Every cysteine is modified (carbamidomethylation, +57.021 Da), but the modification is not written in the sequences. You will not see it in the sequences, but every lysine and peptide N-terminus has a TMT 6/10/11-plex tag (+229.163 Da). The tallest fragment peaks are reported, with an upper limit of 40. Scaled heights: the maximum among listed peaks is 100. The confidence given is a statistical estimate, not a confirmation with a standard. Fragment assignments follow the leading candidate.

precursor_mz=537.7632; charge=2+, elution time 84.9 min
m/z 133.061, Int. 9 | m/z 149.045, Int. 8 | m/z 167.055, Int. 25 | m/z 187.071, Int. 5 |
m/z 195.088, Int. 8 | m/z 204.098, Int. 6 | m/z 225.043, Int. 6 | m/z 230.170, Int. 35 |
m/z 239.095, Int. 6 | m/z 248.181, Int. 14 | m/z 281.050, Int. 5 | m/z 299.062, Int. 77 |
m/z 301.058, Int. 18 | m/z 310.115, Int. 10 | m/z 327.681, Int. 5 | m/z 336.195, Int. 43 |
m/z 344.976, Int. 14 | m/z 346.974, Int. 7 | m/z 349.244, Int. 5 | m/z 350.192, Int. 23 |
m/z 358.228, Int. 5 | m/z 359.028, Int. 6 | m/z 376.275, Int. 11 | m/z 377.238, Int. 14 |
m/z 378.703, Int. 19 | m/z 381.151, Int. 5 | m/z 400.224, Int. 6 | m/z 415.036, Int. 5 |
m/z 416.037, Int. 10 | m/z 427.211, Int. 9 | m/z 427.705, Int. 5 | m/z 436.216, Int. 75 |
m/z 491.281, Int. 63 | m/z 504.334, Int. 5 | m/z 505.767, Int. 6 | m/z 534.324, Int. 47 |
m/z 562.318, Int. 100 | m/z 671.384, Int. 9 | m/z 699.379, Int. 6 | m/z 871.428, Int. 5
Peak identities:
y(1): 133.061
y(2)-NH3: 187.071
HG internal: 195.088
y(2): 204.098
tag ion: 230.170
HGD internal: 310.115
a(1): 349.244
b(4)^2+: 350.192
b(1): 377.238
b(5)^2+: 378.703
AHGD internal: 381.151
b(6)-H2O^2+: 427.211
b(6)-NH3^2+: 427.705
b(6)^2+: 436.216
b(2): 491.281
a(3): 534.324
b(3): 562.318
a(4): 671.384
b(4): 699.379
b(6): 871.428
Hits:
* FNAHGDAN	99%
Calculated mass: 1073.5093 Da
Precursor mass error: +2.4 ppm
Intensity explained: 62%
Protein match: Galectin-1 (LGALS1, P09382)
Protein positions: 50-57
Neutral mass: 1073.512 Da
Stretches of unproven order: none

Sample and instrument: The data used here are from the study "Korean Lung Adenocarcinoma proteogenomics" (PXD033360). Material from Homo sapiens was analysed. Sample conditions: material: lung tissue; clinical group: never-smoker lung adenocarcinoma without EGFR or ALK alteration; extract: tryptic peptides, high-pH reversed-phase fraction, global proteome; fraction: 8. Proteins were subjected to digestion with trypsin. Data were collected with HCD fragmentation on Q Exactive.